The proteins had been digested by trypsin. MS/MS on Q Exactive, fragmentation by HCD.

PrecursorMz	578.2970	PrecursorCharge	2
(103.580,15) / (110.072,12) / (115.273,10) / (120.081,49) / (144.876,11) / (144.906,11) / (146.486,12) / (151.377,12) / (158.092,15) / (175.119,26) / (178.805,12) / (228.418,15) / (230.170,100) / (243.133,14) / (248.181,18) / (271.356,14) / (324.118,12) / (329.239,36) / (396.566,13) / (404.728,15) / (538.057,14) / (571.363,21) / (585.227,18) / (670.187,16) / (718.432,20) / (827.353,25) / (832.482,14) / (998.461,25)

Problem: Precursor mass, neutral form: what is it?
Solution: That works out to 1154.579 Da: (m/z − 1.00728) × 2.

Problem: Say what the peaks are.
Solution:
175.119 → y1
324.118 → y2
585.227 → y4
827.353 → y6
329.239 → b1
571.363 → b3
718.432 → b4
832.482 → b5
158.092 → y1-NH3
243.133 → internal LE
120.081 → imm. F
230.170 → cleaved tag

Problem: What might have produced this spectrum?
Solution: (+229.16)-VLEFNC(+45.99)R
Match probability: 95%
Runners-up: -

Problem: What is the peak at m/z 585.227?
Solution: Ion y4 is the peak at m/z 585.227: the last 4 residues (FNCR), charge 1+.

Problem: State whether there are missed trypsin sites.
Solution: No missed sites.